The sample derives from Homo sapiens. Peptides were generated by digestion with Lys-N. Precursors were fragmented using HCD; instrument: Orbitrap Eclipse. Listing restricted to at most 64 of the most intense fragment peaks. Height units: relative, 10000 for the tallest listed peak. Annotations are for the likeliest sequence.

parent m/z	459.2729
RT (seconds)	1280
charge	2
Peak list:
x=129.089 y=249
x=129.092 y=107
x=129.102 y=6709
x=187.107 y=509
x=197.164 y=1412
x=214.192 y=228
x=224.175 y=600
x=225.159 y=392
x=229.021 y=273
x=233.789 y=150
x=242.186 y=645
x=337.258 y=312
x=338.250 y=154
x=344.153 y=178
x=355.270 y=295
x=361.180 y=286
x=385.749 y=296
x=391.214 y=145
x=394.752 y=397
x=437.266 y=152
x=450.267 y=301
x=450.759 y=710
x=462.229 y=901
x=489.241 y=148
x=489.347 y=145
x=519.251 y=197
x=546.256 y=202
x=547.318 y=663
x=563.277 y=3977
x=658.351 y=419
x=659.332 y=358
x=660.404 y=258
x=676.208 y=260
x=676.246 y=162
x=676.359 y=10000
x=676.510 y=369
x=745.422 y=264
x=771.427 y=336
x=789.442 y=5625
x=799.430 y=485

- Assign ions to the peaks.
  214.192 a2
224.175 b2-H2O
225.159 b2-NH3
242.186 b2
337.258 b3-H2O
344.153 y3-NH3
355.270 b3
361.180 y3
385.749 b7++
450.267 precursor-H2O++
450.759 precursor-NH3++
462.229 y4
546.256 y5-NH3
563.277 y5
658.351 y6-H2O
659.332 y6-NH3
676.359 y6
771.427 y7-H2O
789.442 y7

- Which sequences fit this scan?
  KLLTTGRE
ID confidence: very strong